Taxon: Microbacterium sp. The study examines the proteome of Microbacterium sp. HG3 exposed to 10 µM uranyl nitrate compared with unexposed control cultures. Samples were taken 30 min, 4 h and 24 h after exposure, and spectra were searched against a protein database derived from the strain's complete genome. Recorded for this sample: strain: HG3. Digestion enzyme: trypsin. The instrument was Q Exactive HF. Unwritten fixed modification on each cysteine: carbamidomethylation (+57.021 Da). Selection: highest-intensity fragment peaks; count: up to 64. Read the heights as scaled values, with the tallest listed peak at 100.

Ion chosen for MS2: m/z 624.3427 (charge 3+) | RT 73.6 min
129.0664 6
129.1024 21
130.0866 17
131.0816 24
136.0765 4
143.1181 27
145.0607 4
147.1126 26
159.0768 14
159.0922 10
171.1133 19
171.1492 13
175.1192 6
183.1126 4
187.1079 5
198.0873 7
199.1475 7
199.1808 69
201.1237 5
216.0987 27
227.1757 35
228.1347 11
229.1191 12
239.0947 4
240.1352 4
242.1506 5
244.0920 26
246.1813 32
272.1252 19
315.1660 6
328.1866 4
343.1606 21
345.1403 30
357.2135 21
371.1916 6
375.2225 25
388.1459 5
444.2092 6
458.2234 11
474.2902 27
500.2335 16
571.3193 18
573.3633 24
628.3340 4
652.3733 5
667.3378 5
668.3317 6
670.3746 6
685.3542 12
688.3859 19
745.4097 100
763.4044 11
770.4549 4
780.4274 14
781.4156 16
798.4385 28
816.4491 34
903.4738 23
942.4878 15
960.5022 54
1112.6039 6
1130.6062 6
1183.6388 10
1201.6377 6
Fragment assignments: {"147.1126": "y1 +K", "246.1813": "y2 +V", "375.2225": "y3 +E", "474.2902": "y4 +V", "573.3633": "y5 +V", "688.3859": "y6 +D", "745.4097": "y7 +G", "816.4491": "y8 +A", "903.4738": "y9 +S", "960.5022": "y10 +G", "1130.6062": "y12 +GL", "1201.6377": "y13 +A", "227.1757": "b2 +IL", "571.3193": "b5 +TNE", "670.3746": "b6 +V", "798.4385": "b8 +AG", "1183.6388": "b13", "129.1024": "y1-H2O", "130.0866": "y1-NH3", "357.2135": "y3-H2O", "942.4878": "y10-H2O", "1112.6039": "y12-H2O", "763.4044": "y16-H2O 2+", "652.3733": "b6-H2O", "780.4274": "b8-H2O", "781.4156": "b8-NH3", "199.1808": "a2", "129.0664": "internal AG", "131.0816": "internal SA-CO", "143.1181": "internal VA-CO", "145.0607": "internal GS", "159.0768": "internal SA", "171.1133": "internal VA", "198.0873": "internal TN-H2O", "201.1237": "internal EV-CO", "216.0987": "internal TN", "228.1347": "internal VAG", "229.1191": "internal EV", "242.1506": "internal AGL", "244.0920": "internal NE", "272.1252": "internal GDV", "315.1660": "internal GLGS", "328.1866": "internal VVE", "343.1606": "internal NEV", "345.1403": "internal TNE", "371.1916": "internal GDVV", "444.2092": "internal TNEV", "458.2234": "internal LTNE"}
Sequence: ILTNEVAGLGSAGDVVEVK, 99%
Formula: C81H139N21O29
Precursor mass error: +0.8 ppm
Share of listed intensity explained: 90%
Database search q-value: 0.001
Measured neutral mass: 1870.006 Da
Order not shown by the fragments: T3-E5